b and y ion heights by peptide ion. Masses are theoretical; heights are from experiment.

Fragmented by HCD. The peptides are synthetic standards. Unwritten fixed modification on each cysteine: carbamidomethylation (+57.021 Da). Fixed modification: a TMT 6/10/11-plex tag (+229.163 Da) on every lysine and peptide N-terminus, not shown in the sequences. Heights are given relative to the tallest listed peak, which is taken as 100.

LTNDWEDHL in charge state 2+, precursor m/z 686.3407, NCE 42
132.102	1	y1+
269.161	35	y2+
343.254	26	b1+
384.188	9	y3+
444.302	14	b2+
513.230	2	y4+
558.345	15	b3+
620.793	2	b8++
673.372	100	b4+
699.310	2	y5+
859.451	14	b5+
988.494	8	b6+
1103.521	21	b7+

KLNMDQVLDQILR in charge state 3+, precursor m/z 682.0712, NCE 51
175.119	68	y1+
288.203	11	y2+
294.218	17	b1++
350.760	9	b2++
401.287	7	y3+
407.781	30	b3++
473.301	7	b4++
529.346	47	y4+
530.815	100	b5++
587.428	14	b1+
594.844	32	b6++
644.373	10	y5+
700.512	2	b2+
757.457	7	y6+
814.555	5	b3+
856.525	3	y7+
945.596	1	b4+
984.584	5	y8+
1060.623	8	b5+
1099.611	1	y9+
1188.681	2	b6+

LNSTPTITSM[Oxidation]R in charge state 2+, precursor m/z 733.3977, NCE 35
175.119	73	y1+
322.154	3	y2+
343.254	92	b1+
457.297	46	b2+
510.234	5	y4+
544.329	34	b3+
645.377	100	b4+
821.419	14	y7+
843.477	35	b6+
922.466	5	y8+
956.561	30	b7+
1009.498	4	y9+
1057.609	19	b8+
1123.541	11	y10+
1144.641	9	b9+